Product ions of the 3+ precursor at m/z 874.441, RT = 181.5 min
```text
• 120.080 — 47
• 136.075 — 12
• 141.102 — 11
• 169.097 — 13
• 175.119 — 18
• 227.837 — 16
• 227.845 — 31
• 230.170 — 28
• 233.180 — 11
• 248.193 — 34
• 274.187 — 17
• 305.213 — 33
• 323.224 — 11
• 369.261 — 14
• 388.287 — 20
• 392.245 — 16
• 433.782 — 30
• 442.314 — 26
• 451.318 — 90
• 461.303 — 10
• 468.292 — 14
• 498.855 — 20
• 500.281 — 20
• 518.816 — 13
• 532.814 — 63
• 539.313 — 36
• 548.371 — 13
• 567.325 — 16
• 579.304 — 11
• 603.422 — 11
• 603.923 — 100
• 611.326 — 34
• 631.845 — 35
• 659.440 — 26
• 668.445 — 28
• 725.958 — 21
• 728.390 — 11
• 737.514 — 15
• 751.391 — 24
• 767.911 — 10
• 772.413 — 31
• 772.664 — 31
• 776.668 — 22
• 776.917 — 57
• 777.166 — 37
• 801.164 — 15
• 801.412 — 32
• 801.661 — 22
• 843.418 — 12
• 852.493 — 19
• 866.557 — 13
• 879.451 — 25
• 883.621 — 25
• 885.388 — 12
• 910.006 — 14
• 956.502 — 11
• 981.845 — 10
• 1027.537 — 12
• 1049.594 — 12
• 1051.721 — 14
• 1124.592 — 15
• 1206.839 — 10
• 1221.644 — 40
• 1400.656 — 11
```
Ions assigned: {"y_1": 175.119, "y_2": 274.187, "y_4": 500.281, "y_6": 728.390, "y_7": 843.418, "y_8": 956.502, "y_9": 1027.537, "y_10": 1124.592, "y_11": 1221.644, "y_11^2": 611.326, "b_1": 392.245, "b_2": 539.313, "b_4": 751.391, "b_5": 879.451, "b_10": 1400.656, "imm(F)": 120.080, "cleaved tag": 305.213}
First choice: [+304.2071]-SFPDQFSTGEPPALDEVPEVR (99%)
Calculated mass: 2620.2982 Da; Backbone bonds with an ion: 13 of 20; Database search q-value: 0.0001; Taxon: Homo sapiens; Observed mass: 2620.301 Da; Order not fixed by the main ion series: P3-D4, F6-E10, E16-V17, P18-E19

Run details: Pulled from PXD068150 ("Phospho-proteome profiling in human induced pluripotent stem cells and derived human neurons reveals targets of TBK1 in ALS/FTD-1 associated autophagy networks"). Sample organism: Homo sapiens. Recorded for this sample: method: TMTpro 18-plex, Orbitrap HCD MS2. Digest: trypsin. Dissociation method: HCD.